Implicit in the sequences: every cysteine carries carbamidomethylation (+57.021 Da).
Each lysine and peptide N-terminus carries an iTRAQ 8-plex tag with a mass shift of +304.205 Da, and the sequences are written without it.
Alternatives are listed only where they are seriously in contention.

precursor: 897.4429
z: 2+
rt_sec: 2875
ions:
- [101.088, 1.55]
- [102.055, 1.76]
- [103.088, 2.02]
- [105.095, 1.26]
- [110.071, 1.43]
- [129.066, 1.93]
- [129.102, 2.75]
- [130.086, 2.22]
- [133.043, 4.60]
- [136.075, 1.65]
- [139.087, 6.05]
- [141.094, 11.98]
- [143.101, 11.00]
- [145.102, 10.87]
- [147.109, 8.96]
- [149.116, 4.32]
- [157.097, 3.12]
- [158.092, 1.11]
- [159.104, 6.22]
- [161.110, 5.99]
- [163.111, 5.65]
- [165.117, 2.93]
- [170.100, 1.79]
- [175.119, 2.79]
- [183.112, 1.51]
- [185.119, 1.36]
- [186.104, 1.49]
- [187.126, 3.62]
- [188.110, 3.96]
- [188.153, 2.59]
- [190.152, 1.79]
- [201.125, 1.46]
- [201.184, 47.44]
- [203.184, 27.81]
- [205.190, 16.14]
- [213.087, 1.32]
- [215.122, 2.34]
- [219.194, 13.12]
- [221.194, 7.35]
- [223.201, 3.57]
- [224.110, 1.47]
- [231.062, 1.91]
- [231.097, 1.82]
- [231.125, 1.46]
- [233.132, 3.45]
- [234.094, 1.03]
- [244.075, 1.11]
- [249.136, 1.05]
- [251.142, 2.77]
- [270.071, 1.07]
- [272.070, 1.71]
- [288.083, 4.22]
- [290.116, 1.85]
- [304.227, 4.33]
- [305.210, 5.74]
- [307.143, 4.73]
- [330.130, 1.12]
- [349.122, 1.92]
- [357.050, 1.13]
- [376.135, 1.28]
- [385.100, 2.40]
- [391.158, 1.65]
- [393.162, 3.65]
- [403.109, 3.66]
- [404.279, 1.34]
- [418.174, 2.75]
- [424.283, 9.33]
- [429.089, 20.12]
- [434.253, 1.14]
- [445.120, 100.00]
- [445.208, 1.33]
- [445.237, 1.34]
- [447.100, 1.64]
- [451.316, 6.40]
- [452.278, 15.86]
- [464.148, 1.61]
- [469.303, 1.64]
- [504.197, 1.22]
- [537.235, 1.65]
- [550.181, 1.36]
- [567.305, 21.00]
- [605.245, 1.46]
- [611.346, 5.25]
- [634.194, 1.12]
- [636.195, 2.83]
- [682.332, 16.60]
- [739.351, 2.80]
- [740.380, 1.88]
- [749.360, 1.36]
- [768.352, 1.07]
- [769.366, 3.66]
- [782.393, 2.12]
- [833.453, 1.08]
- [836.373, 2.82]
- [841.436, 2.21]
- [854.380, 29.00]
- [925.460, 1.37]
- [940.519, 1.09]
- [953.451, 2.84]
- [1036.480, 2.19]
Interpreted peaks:
| m/z | ion |
|---|---|
| 102.055 | Imm-E |
| 133.043 | Imm-C(cam) |
| 288.083 | int(DDG) |
| 305.210 | tag ion |
| 403.109 | int(DDGD) |
| 424.283 | a1+ |
| 451.316 | y1+ |
| 452.278 | b1+ |
| 567.305 | b2+ |
| 611.346 | y2+ |
| 682.332 | b3+ |
| 739.351 | b4+ |
| 836.373 | b5-H2O+ |
| 841.436 | y4+ |
| 854.380 | b5+ |
| 925.460 | a6+ |
| 953.451 | b6+ |
| 1036.480 | b7-H2O+ |
Peptide candidates:
#1 FDDGDVTECK (0.99)
Modified residues: only the fixed ones | Explained intensity: 24% | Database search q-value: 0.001 | Measured neutral mass: 1792.871 Da | Stretches of unproven order: T7-E8

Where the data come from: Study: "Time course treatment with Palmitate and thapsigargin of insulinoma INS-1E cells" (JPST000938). The sample material stems from Rattus rattus. Conditions of this sample: material: INS-1E insulinoma cells; strain: INS-1E. Digestion enzyme: trypsin. Which instrument and fragmentation? LTQ Orbitrap Velos and HCD.